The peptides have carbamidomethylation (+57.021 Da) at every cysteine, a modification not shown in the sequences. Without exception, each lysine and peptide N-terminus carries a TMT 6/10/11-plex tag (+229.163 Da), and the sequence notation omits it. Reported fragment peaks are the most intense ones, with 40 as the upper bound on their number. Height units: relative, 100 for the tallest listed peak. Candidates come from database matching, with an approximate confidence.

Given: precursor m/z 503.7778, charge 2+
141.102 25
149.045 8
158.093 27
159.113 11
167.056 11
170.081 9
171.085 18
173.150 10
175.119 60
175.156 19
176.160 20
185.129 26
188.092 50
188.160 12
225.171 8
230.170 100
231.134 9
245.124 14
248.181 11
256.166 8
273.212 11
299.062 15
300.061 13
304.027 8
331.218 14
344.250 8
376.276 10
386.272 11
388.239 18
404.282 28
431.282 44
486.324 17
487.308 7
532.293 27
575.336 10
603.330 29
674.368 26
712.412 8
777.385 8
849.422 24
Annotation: 158.09 = y(1)-NH3 | 175.12 = y(1) | 230.17 = whole tag | 245.12 = y(2)-NH3 | 532.29 = b(3) | 575.34 = a(4) | 603.33 = b(4) | 674.37 = b(5)
Peptide: STNAAASR
Reliability: 0.98
Chemical formula: C37[13C]4H72N13[15N]O15; Theoretical neutral mass: 1005.5406 Da; Precursor mass error: +0.4 ppm; Matched intensity: 37%; Bond coverage: 4 of 7; Protein: Arginine and glutamate-rich protein 1 (Arglu1, Q3UL36); Residues: 60-67; Species: Mus musculus; Measured neutral mass: 1005.541 Da; Order taken from the database: S1-N3, A6-S7

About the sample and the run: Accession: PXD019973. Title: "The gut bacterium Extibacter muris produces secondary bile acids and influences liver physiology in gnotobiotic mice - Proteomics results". This sample is of Mus musculus origin. Enzyme: trypsin. What were the spectra measured on? Q Exactive HF.